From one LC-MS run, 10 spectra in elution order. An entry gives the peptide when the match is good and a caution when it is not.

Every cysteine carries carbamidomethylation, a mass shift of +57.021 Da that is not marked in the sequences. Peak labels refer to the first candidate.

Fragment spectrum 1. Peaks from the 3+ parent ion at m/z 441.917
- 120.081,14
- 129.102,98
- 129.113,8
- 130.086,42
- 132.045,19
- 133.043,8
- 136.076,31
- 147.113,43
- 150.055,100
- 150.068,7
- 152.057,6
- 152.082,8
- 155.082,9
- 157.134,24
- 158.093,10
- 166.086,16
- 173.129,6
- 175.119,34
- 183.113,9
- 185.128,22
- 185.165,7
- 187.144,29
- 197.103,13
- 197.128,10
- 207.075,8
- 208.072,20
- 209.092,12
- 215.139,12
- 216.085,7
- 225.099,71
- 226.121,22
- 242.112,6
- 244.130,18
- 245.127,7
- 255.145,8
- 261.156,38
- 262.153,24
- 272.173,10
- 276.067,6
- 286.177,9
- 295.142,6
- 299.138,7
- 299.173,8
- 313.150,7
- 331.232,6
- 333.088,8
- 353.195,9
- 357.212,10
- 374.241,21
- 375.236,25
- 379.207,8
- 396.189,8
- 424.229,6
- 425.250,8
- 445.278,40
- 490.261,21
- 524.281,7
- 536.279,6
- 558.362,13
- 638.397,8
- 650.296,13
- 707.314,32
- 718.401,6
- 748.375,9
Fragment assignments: 147.113 (y1) | 261.156 (y2) | 374.241 (y3) | 445.278 (y4) | 558.362 (y5) | 225.099 (b2) | 353.195 (b3) | 129.102 (y1-H2O) | 130.086 (y1-NH3) | 244.130 (y2-NH3) | 357.212 (y3-NH3) | 748.375 (b8-H2O) | 197.103 (a2) | 242.112 (int PGS) | 286.177 (int ATI) | 299.173 (int ALN) | 313.150 (int PGSA)
Proposed peptide: SHKPGSATIALNK [very high]
Molecular formula: C57H98N18O18
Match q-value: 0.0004
Protein: SsrA-binding protein (smpB, B4F065)

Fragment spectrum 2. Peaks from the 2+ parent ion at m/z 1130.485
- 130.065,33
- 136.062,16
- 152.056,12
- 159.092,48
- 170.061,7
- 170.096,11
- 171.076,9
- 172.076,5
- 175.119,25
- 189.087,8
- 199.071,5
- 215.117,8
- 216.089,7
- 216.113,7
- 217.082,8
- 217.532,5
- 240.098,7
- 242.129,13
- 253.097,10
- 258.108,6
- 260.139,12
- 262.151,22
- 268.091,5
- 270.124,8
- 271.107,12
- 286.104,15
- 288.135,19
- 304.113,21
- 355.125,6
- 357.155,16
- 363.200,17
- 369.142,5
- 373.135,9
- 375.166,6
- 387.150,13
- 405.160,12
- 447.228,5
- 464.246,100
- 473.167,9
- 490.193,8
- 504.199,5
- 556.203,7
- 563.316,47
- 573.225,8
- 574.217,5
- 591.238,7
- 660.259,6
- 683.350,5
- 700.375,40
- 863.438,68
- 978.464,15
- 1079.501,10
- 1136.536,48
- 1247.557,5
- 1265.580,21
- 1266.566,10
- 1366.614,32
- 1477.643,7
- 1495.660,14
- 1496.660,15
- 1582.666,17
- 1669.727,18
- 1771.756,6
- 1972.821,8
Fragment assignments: 175.119 (y1) | 262.151 (y2) | 363.200 (y3) | 464.246 (y4) | 563.316 (y5) | 700.375 (y6) | 863.438 (y7) | 978.464 (y8) | 1079.501 (y9) | 1136.536 (y10) | 1265.580 (y11) | 1366.614 (y12) | 1495.660 (y13) | 1669.727 (y15) | 1972.821 (y18) | 288.135 (b2) | 375.166 (b3) | 490.193 (b4) | 591.238 (b5) | 683.350 (y6-NH3) | 1247.557 (y11-H2O) | 1477.643 (y13-H2O) | 270.124 (b2-H2O) | 357.155 (b3-H2O) | 573.225 (b5-H2O) | 660.259 (b6-H2O) | 260.139 (a2) | 171.076 (int TS-H2O) | 189.087 (int TS) | 199.071 (int DT-H2O) | 217.082 (int DT) | 286.104 (int TSD-H2O) | 304.113 (int TSD) | 405.160 (int TSDT) | 159.092 (immonium W) | 1496.660 (y13 M+1)
Proposed peptide: WTSDTSSETEGTDYHVTTSR [very high]
Molecular formula: C93H138N26O40
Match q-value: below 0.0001
Protein: Translation initiation factor IF-2 (infB, B4F2B9)

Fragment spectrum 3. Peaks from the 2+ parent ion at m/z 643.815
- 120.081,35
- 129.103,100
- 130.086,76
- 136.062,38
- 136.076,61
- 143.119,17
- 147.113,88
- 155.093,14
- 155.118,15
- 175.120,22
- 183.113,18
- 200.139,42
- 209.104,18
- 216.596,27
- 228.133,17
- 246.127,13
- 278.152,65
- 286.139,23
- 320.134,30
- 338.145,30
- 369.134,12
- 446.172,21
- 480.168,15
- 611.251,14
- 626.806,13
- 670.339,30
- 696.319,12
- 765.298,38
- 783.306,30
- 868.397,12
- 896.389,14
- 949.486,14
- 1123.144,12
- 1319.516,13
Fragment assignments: 147.113 (y1) | 278.152 (y2) | 949.486 (y8) | 338.145 (b3) | 611.251 (b5) | 783.306 (b7) | 896.389 (b8) | 129.103 (y1-H2O) | 130.086 (y1-NH3) | 320.134 (b3-H2O) | 480.168 (b4-H2O) | 765.298 (b7-H2O) | 868.397 (a8) | 209.104 (int AH) | 286.139 (int IGD) | 369.134 (int AHC) | 446.172 (int CIGD)
Proposed peptide: EAHCIGDLLMK [very high]
Molecular formula: C54H91N15O17S2
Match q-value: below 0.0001
Protein: Formyltetrahydrofolate deformylase (purU, B4EXS6)

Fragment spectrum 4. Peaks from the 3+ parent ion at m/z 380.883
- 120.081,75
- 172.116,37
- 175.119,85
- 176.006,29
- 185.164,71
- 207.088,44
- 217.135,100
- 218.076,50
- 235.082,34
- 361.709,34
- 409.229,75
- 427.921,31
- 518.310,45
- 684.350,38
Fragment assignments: 175.119 (y1) | 409.229 (y3) | 684.350 (y5) | 185.164 (a2) | 120.081 (immonium F)
Proposed peptide: LVMLFQPHR [high]
Molecular formula: C53H85N15O11S
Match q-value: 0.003
Protein: UDP-N-acetylmuramate--L-alanine ligase (murC, B4F110)

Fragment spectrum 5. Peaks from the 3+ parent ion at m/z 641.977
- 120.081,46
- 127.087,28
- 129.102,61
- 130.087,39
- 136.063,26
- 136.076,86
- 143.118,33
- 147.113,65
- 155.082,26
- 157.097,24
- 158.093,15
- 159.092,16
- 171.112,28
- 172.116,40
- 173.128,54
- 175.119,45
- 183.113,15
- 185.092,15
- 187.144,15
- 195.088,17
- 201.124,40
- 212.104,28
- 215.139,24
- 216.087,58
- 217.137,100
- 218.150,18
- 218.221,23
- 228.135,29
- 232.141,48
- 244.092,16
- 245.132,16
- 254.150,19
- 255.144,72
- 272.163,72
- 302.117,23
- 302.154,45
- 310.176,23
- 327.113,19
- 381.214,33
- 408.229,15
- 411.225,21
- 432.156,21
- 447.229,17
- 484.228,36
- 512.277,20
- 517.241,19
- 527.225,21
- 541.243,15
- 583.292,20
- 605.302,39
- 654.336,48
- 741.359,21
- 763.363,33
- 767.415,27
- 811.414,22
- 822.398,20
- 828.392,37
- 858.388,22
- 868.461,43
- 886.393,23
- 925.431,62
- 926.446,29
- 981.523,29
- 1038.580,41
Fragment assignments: 147.113 (y1) | 218.150 (y2) | 381.214 (y3) | 741.359 (y6) | 828.392 (y7) | 201.124 (b2) | 886.393 (b9) | 129.102 (y1-H2O) | 130.087 (y1-NH3) | 183.113 (b2-H2O) | 822.398 (b9-CH4SO) | 173.128 (a2) | 432.156 (int PSCS) | 136.076 (immonium Y)
Proposed peptide: ISVMGHGM[Oxidation]GIPSCSIYAK [low]; or ISVM[Oxidation]GHGMGIPSCSIYAK [low]
Localization is not certain.
Protein: Purine nucleoside phosphorylase DeoD-type (deoD, B4EWA1)

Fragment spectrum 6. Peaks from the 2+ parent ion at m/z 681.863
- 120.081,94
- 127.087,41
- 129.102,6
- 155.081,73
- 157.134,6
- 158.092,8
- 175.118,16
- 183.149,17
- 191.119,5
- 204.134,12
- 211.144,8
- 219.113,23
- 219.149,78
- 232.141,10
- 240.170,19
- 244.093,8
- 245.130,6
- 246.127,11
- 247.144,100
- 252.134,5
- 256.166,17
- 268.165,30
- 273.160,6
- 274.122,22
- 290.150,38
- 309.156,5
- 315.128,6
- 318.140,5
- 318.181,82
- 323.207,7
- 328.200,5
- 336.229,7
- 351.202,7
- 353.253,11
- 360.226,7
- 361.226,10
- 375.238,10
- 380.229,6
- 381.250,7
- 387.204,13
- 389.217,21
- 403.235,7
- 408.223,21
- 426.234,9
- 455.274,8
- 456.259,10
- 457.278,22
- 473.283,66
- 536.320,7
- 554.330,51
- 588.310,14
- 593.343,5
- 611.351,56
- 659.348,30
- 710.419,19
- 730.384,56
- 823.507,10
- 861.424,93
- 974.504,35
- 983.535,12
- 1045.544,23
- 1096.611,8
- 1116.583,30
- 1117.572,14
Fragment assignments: 175.118 (y1) | 232.141 (y2) | 473.283 (y4) | 588.310 (y5) | 659.348 (y6) | 730.384 (y7) | 861.424 (y8) | 974.504 (y9) | 1045.544 (y10) | 1116.583 (y11) | 247.144 (b2) | 318.181 (b3) | 389.217 (b4) | 158.092 (y1-NH3) | 328.200 (y3-NH3) | 455.274 (y4-H2O) | 456.259 (y4-NH3) | 219.149 (a2) | 361.226 (a4) | 191.119 (int FA-CO) | 219.113 (int FA) | 244.093 (int DQ) | 245.130 (int IM) | 256.166 (int AAI) | 274.122 (int MAA) | 290.150 (int FAA) | 315.128 (int ADQ) | 387.204 (int AAIM) | 403.235 (int FAAI) | 120.081 (immonium F)
Proposed peptide: VFAAIMAADQLGR [very high]
Molecular formula: C60H99N17O17S
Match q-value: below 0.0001
Protein: Glycerol dehydrogenase (gldA, B4EWZ4)
Probable second peptide in the scan: GPILCLVGPPGVGK/2 at m/z 682.39, with 155.081 (b2) | 204.134 (y2) | 268.165 (b3) | 360.226 (y4) | 381.250 (b4) | 457.278 (y5) | 554.330 (y6) | 611.351 (y7) | 710.419 (y8) | 823.507 (y9) | 983.535 (y10) | 1096.611 (y11)

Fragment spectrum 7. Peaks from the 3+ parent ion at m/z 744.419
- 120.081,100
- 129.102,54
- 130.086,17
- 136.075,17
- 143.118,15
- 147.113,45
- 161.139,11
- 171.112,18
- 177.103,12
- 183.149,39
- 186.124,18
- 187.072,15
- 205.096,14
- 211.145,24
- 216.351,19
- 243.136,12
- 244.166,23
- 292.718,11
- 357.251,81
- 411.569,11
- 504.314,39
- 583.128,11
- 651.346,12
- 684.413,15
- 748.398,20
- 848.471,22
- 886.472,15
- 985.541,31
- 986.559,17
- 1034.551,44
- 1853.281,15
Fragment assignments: 147.113 (y1) | 357.251 (y3) | 504.314 (y4) | 848.471 (y8) | 1034.551 (y10) | 205.096 (b2) | 985.541 (b10) | 129.102 (y1-H2O) | 130.086 (y1-NH3) | 177.103 (a2) | 143.118 (int GL-CO) | 171.112 (int GL) | 183.149 (int PI-CO) | 186.124 (int GK) | 187.072 (int GE) | 211.145 (int PI) | 120.081 (immonium F)
Proposed peptide: FGLGKPTNLGLVGESSGIFPIK [high]
Molecular formula: C104H167N25O29
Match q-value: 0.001
Protein: Peptidoglycan D,D-transpeptidase FtsI (ftsI, B4F117)

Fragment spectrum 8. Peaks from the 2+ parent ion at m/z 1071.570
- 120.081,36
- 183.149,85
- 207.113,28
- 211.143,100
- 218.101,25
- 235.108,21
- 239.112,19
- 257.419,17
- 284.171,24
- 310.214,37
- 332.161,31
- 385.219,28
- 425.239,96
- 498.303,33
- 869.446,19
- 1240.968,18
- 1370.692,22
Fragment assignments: 284.171 (y2) | 385.219 (y3) | 498.303 (y4) | 235.108 (b2) | 332.161 (b3) | 207.113 (a2) | 310.214 (int PLV) | 425.239 (int PLVD) | 120.081 (immonium F)
Proposed peptide: SFPLVDLSVLSDEEILTHK [high]
Molecular formula: C97H156N22O32
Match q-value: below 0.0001
Protein: Transposase (PMI2627, B4EXZ5)

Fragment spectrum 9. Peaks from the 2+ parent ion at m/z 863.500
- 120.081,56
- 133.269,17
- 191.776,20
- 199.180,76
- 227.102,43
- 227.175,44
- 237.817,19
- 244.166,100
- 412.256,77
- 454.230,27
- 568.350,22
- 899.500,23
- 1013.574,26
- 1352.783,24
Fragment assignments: 244.166 (y2) | 412.256 (y4) | 568.350 (y6) | 1013.574 (y10) | 1352.783 (y13) | 227.175 (b2) | 199.180 (a2) | 227.102 (int PE) | 454.230 (int PEIN) | 120.081 (immonium F)
Proposed peptide: ILFPEINALFGVPAPK [high]
Molecular formula: C85H132N18O20
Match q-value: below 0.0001
Protein: Multifunctional CCA protein (cca, B4EW50)

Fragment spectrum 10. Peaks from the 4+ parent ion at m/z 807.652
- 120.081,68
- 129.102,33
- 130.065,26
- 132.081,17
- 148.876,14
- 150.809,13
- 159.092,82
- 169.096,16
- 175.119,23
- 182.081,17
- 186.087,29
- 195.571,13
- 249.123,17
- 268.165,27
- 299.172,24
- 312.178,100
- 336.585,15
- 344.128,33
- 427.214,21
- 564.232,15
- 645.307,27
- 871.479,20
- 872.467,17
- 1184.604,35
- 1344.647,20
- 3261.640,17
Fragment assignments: 175.119 (y1) | 312.178 (y2) | 645.307 (y5) | 871.479 (y7) | 1184.604 (y10) | 1344.647 (y11) | 169.096 (b2-NH3) | 249.123 (int FT) | 268.165 (int PAV) | 344.128 (int PMD) | 120.081 (immonium F) | 159.092 (immonium W)
Proposed peptide: GKPAVIFFWPMDFTFVCPSELIAFDHR [low]

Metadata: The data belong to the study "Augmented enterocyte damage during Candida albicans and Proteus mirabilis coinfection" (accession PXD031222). Species in the dataset: Candida albicans and Proteus mirabilis HI4320. The proteins underwent trypsin digestion. The instrument in this experiment was Q Exactive HF.